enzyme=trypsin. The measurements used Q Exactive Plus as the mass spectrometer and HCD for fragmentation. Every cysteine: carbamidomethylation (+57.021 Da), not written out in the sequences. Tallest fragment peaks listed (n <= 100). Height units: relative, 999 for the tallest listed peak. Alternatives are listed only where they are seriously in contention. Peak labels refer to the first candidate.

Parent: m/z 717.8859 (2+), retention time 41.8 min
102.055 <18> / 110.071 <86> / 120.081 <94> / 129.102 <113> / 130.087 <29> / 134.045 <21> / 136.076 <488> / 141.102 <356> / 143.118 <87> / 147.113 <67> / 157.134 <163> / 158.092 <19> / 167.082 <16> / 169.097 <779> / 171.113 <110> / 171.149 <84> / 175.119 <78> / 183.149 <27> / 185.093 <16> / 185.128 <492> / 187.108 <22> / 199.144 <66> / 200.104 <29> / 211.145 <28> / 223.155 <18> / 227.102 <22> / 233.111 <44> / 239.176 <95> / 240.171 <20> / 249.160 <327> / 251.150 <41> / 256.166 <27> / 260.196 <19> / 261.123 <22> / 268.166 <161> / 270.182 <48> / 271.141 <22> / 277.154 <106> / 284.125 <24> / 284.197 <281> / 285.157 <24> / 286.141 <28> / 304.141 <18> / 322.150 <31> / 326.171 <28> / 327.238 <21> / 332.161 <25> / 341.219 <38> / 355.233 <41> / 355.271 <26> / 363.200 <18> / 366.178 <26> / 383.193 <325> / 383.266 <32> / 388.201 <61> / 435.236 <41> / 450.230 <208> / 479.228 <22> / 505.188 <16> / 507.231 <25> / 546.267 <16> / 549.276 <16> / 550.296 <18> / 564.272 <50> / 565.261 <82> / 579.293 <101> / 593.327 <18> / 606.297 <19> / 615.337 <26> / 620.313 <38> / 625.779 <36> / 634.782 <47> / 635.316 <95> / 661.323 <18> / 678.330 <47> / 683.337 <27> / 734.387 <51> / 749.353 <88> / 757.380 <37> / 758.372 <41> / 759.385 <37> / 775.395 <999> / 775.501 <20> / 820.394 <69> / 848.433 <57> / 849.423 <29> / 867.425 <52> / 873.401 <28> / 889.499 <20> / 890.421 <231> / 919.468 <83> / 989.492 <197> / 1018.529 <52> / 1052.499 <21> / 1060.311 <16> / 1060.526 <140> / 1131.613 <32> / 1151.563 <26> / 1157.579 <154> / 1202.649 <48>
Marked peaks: 102.055 -> imm E, 110.071 -> imm H, 134.045 -> y1, 157.134 -> a2, 185.128 -> b2, 233.111 -> y2, 284.197 -> b3, 286.141 -> y3-H2O, 355.271 -> a4, 383.266 -> b4, 546.267 -> y5, 593.327 -> b12-NH3²⁺, 683.337 -> y6, 849.423 -> y8-H2O, 867.425 -> y8, 889.499 -> b9, 1052.499 -> y10, 1131.613 -> b11, 1151.563 -> y11, 1202.649 -> b12
Top hit: LAVVANPSHLEAVD - 99%
Modifications: none
Monoisotopic mass: 1433.7514 Da
Bond coverage: 9 of 13
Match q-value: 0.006
Measured neutral mass: 1433.757 Da
Order taken from the database: L1-A2, A5-N6, P7-S8, L10-E11